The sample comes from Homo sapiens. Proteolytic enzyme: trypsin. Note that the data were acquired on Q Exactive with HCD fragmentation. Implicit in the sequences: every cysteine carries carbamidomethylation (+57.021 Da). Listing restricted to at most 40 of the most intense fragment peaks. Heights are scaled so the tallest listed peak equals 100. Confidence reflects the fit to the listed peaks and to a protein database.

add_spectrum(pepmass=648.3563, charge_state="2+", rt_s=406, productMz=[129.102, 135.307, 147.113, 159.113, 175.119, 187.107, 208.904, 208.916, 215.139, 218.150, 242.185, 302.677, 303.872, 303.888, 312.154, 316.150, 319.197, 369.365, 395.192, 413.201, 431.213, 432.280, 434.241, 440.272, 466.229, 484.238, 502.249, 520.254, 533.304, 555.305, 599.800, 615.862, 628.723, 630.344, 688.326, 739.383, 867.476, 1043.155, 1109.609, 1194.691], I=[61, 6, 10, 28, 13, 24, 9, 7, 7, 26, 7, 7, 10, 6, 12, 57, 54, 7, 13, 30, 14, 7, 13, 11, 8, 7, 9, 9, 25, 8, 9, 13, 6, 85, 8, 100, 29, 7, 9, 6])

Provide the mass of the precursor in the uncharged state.
A neutral mass of 1294.698 Da follows from (m/z − 1.00728) × 2.

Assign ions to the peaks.
739.383 y6+; 316.150 b3+; 867.476 y7+; 159.113 a2+; 187.107 b2+; 175.119 y1+; 434.241 y7++; 440.272 y3+; 1109.609 y9+

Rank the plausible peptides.
SVEIKPSDKHR - almost certain, 99%

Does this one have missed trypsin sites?
Count: 1. Location: after K9.

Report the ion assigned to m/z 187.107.
For m/z 187.107, the assignment is b2+: the first 2 residues (SV), charge 1+.